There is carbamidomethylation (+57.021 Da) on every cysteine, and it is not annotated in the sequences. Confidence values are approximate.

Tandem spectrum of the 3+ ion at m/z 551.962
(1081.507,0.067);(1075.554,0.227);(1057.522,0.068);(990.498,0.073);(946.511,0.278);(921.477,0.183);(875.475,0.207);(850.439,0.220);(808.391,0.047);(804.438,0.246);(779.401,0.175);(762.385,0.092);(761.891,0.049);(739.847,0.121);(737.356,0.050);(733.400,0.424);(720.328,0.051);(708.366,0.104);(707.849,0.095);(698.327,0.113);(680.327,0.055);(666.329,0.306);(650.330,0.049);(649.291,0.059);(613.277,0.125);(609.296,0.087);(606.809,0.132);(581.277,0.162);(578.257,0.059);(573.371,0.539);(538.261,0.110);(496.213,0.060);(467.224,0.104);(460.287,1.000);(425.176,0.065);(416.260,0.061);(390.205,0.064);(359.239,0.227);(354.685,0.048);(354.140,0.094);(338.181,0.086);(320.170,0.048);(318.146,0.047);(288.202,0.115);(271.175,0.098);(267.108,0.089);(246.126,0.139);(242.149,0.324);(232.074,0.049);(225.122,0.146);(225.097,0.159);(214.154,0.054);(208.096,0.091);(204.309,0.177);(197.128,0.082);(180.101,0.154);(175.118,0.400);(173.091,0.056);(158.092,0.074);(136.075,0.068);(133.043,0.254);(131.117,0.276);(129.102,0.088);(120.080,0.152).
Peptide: LQISHEAAACITALR
How sure: very strong
Elemental formula: C70H120N22O22S
Theoretical neutral mass: 1652.8668 Da
Intensity explained: 68%
Bonds covered: 13 of 14
Protein's organism: Mus musculus
Observed mass: 1652.864 Da
Stretches of unproven order: L1-Q2
Marked peaks:
175.118,y1
288.202,y2
359.239,y3
460.287,y4
573.371,y5
733.400,y6
804.438,y7
875.475,y8
946.511,y9
1075.554,y10
606.809,y11++
650.330,y12++
242.149,b2
708.366,b6
354.685,b6++
779.401,b7
390.205,b7++
850.439,b8
921.477,b9
1081.507,b10
158.092,y1-NH3
271.175,y2-NH3
761.891,y14-H2O++
225.122,b2-NH3
214.154,a2
173.091,internal TA
225.097,internal SH
232.074,internal AC
267.108,internal HE
320.170,internal ISH-H2O
338.181,internal ISH
354.140,internal SHE
425.176,internal SHEA
467.224,internal ISHE
133.043,imm. C(cam)

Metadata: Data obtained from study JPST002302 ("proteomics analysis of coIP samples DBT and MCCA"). Sample origin: Mus musculus. Experimental condition: genotype: wild type; treatment: anti-MCCA antibody pull-down. Protease used: trypsin. The instrument was Q Exactive, and the fragmentation method was HCD.